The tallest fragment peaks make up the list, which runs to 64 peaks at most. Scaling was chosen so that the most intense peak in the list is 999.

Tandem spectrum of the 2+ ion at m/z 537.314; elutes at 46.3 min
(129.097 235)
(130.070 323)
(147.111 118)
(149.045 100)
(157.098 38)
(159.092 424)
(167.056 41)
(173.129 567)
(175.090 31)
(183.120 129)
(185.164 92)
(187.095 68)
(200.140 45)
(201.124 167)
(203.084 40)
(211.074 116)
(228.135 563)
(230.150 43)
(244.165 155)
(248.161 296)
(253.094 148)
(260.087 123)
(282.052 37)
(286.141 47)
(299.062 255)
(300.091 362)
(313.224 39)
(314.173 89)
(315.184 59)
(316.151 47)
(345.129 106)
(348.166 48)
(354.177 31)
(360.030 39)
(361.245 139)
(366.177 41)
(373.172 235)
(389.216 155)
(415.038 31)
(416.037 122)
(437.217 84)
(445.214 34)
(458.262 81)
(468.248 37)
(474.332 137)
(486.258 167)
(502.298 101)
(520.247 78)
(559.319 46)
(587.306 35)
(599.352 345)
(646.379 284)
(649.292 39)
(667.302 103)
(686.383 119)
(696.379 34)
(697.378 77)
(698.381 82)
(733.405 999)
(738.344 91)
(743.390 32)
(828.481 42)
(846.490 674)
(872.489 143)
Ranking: {"AGVLSGDLITK": "very strong"}
PTMs: none
Molecular formula: C47H84N12O16
Bonds covered: 7 of 10
Observed mass: 1072.613 Da
Order taken from the database: A1-V3, G6-D7
Fragment assignments:
(129.097 235) (?)
(130.070 323) (?)
(147.111 118) (y1)
(149.045 100) (?)
(157.098 38) (?)
(159.092 424) (?)
(167.056 41) (?)
(173.129 567) (?)
(175.090 31) (?)
(183.120 129) (?)
(185.164 92) (?)
(187.095 68) (?)
(200.140 45) (a3)
(201.124 167) (?)
(203.084 40) (?)
(211.074 116) (?)
(228.135 563) (b3)
(230.150 43) (y2-H2O)
(244.165 155) (?)
(248.161 296) (y2)
(253.094 148) (?)
(260.087 123) (int(SGD))
(282.052 37) (?)
(286.141 47) (int(GDL))
(299.062 255) (?)
(300.091 362) (?)
(313.224 39) (?)
(314.173 89) (?)
(315.184 59) (y6-NH3²⁺)
(316.151 47) (?)
(345.129 106) (?)
(348.166 48) (?)
(354.177 31) (?)
(360.030 39) (?)
(361.245 139) (y3)
(366.177 41) (?)
(373.172 235) (int(LSGD))
(389.216 155) (?)
(415.038 31) (?)
(416.037 122) (?)
(437.217 84) (?)
(445.214 34) (?)
(458.262 81) (?)
(468.248 37) (?)
(474.332 137) (y4)
(486.258 167) (?)
(502.298 101) (?)
(520.247 78) (?)
(559.319 46) (?)
(587.306 35) (?)
(599.352 345) (?)
(646.379 284) (y6)
(649.292 39) (?)
(667.302 103) (?)
(686.383 119) (?)
(696.379 34) (?)
(697.378 77) (?)
(698.381 82) (?)
(733.405 999) (y7)
(738.344 91) (?)
(743.390 32) (?)
(828.481 42) (y8-H2O)
(846.490 674) (y8)
(872.489 143) (?)

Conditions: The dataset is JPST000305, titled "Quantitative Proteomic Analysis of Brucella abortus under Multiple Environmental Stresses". Sample organism: Brucella abortus. Conditions of this sample: strain: 104-M; material: cells. The sample was digested using trypsin. The measurements were made on Q Exactive.